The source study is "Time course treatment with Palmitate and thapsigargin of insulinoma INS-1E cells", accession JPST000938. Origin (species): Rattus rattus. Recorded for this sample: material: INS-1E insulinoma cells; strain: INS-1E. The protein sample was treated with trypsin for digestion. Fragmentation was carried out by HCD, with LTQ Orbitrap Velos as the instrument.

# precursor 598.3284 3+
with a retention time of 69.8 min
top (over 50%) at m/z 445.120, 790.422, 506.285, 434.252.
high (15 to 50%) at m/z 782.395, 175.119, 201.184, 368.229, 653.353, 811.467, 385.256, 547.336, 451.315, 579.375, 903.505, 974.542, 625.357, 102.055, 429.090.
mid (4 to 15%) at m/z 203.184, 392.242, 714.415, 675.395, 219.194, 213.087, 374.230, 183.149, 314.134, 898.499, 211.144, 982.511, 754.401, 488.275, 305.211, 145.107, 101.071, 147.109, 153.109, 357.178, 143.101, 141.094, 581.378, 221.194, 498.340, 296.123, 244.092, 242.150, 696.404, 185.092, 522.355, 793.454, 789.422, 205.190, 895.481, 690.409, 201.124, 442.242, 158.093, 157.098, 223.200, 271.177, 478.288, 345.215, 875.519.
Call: (+304.21)-SNFELSPDTLPLR - 99%
Molecular formula: C73[13C]7H129N20[15N]O25
Calculated mass: 1791.9674 Da
Mass error: -2.2 ppm
Share of listed intensity explained: 39%
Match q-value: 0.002
Protein: [histone-H3]-N(6),N(6)-dimethyl-L-lysine(4) FAD-dependent demethylase (Kdm1b, D3ZP89)
Order taken from the database: D8-T9, P11-L12
Peak labels:
b2	506.285
b4	782.395
y1	175.119
y3-NH3	368.229
b3	653.353
y7	811.467
y3	385.256
a3	625.357
Imm-E	102.055
b1	392.242
y6	714.415
int PDT	314.134
y8	898.499
b6	982.511
a4	754.401
b2-H2O	488.275
tag ion	305.211
y5-H2O	581.378
y4	498.340
int PDT-H2O	296.123
y6-H2O	696.404
y7-H2O	793.454
b5	895.481
y1-NH3	158.093
y2-NH3	271.177
a2	478.288